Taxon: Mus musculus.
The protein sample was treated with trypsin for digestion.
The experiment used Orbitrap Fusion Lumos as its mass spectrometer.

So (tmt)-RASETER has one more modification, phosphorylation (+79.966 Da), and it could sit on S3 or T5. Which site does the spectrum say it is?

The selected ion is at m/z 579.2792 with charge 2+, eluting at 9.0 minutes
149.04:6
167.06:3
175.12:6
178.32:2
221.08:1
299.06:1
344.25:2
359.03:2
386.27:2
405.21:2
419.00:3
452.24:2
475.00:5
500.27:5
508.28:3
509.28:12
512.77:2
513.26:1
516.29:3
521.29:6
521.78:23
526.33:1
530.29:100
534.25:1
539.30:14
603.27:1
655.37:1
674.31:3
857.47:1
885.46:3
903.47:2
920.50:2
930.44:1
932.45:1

The position is S3, as in (tmt)-RAS(ph)ETER. ion(s): y3+ at 405.21 and y4+ at 534.25 | fits: S3 | does not fit: T5.

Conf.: almost certain
Ion assignments: 175.12 -> y1+ | 386.27 -> b1+ | 405.21 -> y3+ | 526.33 -> b3-H3PO4+ | 530.29 -> prec-H3PO4++ | 534.25 -> y4+ | 603.27 -> y5-H3PO4+ | 655.37 -> b4-H3PO4+ | 674.31 -> y6-H3PO4+ | 885.46 -> b6-H3PO4+